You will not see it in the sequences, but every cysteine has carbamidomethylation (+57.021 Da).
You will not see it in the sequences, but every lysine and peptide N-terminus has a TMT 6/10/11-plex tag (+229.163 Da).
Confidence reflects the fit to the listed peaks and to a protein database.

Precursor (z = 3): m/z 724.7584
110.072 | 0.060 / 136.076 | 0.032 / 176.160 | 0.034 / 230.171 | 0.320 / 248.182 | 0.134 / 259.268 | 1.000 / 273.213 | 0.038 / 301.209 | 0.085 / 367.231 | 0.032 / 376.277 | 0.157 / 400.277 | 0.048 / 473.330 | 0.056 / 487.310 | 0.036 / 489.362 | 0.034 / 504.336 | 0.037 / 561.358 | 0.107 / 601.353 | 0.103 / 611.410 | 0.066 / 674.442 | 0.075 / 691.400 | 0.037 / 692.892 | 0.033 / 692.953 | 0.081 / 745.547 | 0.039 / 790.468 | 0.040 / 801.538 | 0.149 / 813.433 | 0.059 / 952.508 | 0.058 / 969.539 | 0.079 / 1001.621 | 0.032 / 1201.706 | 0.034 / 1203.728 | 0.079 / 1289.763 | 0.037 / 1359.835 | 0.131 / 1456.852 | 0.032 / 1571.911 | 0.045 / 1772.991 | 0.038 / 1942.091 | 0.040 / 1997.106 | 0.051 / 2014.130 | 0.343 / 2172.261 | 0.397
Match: AVSNPDRPFTAIIGGAK
Confidence: firm, 99%
Modifications: only the fixed ones | Elemental formula: C92[13C]8H164N24[15N]2O27 | Theoretical neutral mass: 2171.2468 Da | Share of listed intensity explained: 45% | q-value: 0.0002 | Protein: Phosphoglycerate kinase (pgk, P40924) | Taxon: Bacillus subtilis | Measured neutral mass: 2171.253 Da | Order not shown by the fragments: P5-D6, P8-I12, G15-A16
Fragment assignments: whole tag at 230.17; a1 at 273.21; b1 at 301.21; y1 at 376.28; b2 at 400.28; b3 at 487.31; y3 at 504.34; y4 at 561.36; b4 at 601.35; y5 at 674.44; b6 at 813.43; b7-NH3 at 952.51; b7 at 969.54; y10 at 1203.73; y11 at 1359.84; y12-H2O at 1456.85; y13 at 1571.91; y15 at 1772.99; prec at 2172.26

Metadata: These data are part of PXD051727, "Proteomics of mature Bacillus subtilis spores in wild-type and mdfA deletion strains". The sample material stems from Bacillus subtilis PY79. The protease here was trypsin. Instrument of acquisition: Orbitrap Fusion.